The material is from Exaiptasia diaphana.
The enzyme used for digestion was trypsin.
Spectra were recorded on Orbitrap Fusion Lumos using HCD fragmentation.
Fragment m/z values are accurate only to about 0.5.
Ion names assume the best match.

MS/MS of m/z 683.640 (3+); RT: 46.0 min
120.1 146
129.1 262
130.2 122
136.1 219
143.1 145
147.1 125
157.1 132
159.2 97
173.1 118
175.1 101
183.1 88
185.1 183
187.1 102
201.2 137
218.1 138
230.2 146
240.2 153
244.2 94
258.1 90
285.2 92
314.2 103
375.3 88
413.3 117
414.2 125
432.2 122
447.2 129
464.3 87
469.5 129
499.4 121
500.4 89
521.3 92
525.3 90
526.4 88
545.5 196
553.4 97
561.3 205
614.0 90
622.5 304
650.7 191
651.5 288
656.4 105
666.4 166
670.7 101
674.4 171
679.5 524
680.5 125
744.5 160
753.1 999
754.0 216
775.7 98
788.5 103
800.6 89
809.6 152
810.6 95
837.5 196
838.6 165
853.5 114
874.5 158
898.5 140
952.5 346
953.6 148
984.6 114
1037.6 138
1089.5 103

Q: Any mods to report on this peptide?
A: No modification to report.

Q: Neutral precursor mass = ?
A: M = (m/z − 1.00728) × 3 = 2047.898 Da.

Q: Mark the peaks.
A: imm. F (120.1) | imm. Y (136.1) | y1 (175.1) | b3 (230.2) | b5 (432.2) | y5 (447.2) | y10++ (545.5) | y6 (561.3) | y12++ (622.5) | y7-H2O (656.4) | y7 (674.4) | y14++ (679.5) | y15++ (753.1) | y16++ (809.6) | y8 (837.5) | y9 (952.5) | y9 13C (953.6) | y10 (1089.5)

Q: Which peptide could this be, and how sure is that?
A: GGDDSIFGGPGHDYLNGGTGR
Est. probability: 0.99
Competing matches: none found